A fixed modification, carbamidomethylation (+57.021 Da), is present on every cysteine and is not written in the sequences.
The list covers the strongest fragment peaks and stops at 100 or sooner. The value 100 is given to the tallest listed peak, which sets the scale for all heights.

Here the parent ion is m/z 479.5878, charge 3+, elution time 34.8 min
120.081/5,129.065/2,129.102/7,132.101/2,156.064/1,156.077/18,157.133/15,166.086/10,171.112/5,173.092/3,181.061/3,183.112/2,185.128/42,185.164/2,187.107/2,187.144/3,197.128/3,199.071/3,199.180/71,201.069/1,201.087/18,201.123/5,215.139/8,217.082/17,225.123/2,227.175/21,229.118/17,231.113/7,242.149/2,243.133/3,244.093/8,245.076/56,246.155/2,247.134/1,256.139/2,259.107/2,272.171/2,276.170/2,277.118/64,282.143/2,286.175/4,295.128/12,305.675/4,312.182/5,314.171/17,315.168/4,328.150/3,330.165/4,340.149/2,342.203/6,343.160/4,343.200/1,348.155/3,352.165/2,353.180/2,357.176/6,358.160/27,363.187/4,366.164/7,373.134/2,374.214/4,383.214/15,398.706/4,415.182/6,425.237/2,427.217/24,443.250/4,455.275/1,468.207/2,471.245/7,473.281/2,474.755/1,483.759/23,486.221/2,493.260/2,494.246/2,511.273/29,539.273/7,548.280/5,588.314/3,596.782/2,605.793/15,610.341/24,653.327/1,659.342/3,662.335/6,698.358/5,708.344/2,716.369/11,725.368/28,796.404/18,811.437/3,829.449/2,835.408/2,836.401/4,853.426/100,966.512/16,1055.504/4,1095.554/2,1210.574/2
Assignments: 156.077 (y1 +H) | 383.214 (y3 +AR) | 511.273 (y4 +Q) | 256.139 (y4 2+) | 610.341 (y5 +V) | 305.675 (y5 2+) | 725.368 (y6 +D) | 363.187 (y6 2+) | 796.404 (y7 +A) | 398.706 (y7 2+) | 853.426 (y8 +G) | 427.217 (y8 2+) | 966.512 (y9 +I) | 483.759 (y9 2+) | 1095.554 (y10 +E) | 548.280 (y10 2+) | 1210.574 (y11 +D) | 605.793 (y11 2+) | 662.335 (y12 2+ +L) | 227.175 (b2 +IL) | 342.203 (b3 +D) | 471.245 (b4 +E) | 493.260 (y4-H2O) | 494.246 (y4-NH3) | 708.344 (y6-NH3) | 835.408 (y8-H2O) | 836.401 (y8-NH3) | 474.755 (y9-H2O 2+) | 539.273 (y10-H2O 2+) | 596.782 (y11-H2O 2+) | 653.327 (y12-H2O 2+) | 199.180 (a2) | 443.250 (a4) | 129.065 (int. GA) | 171.112 (int. IG) | 201.123 (int. LD-CO) | 215.139 (int. EI-CO) | 217.082 (int. DE-CO) | 225.123 (int. EI-H2O) | 229.118 (int. LD) | 242.149 (int. IGA) | 243.133 (int. EI) | 244.093 (int. GAD) | 245.076 (int. DE) | 340.149 (int. LDE-H2O) | 343.160 (int. DVQ) | 357.176 (int. IGAD) | 358.160 (int. LDE) | 415.182 (int. DEIG) | 455.275 (int. VQAR)
Candidate: ILDEIGADVQARH
ID confidence: 0.99
Calculated mass: 1435.7419 Da; Mass error: -0.3 ppm; Share of listed intensity explained: 67%; Bond coverage: 11 of 12; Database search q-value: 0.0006; Source protein: Pyrroline-5-carboxylate reductase 2 (PYCR2, Q96C36); Location: 78-90; Taxon: Homo sapiens; Measured neutral mass: 1435.742 Da

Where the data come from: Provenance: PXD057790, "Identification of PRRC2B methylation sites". The biological material was derived from Homo sapiens. Sample details: strain: HEK 293T; extract: chymotrypsin digest. Peptides were produced with chymotrypsin as the protease. Instrument used: Q Exactive. Fragmentation used: HCD.